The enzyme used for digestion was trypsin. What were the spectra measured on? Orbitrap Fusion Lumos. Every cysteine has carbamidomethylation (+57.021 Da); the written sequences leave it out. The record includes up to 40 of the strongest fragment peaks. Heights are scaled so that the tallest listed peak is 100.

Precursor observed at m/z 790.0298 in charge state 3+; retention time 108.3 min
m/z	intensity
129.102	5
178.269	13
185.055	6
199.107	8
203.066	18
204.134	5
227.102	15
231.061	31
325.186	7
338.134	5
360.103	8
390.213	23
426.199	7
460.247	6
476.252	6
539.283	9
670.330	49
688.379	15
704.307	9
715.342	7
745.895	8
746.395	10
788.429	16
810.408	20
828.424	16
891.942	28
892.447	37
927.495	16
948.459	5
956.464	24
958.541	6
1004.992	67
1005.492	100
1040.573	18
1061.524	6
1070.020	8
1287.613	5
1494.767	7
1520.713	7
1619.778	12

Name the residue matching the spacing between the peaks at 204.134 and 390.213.
The separation is 186.079, consistent with tryptophan (W) at residue mass 186.079.

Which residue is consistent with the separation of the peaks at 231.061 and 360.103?
Taking the difference yields 129.042, in agreement with glutamate (E), residue mass 129.043.

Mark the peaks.
204.134  y2 +GK
390.213  y3 +W
788.429  y7
958.541  y9 +GI
688.379  y13²⁺
745.895  y14²⁺ +D
810.408  y15²⁺ +E
891.942  y16²⁺ +Y
956.464  y17²⁺ +E
1004.992  y18²⁺ +P
670.330  y18³⁺
231.061  b2 +DD
360.103  b3 +E
129.102  y1-H2O
203.066  a2
199.107  int. EP-CO
227.102  int. EP
746.395  y14²⁺ iso1
892.447  y16²⁺ iso1
1005.492  y18²⁺ iso1

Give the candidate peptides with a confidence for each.
DDEPEYEDGRGFGIGELVWGK
Confidence: very high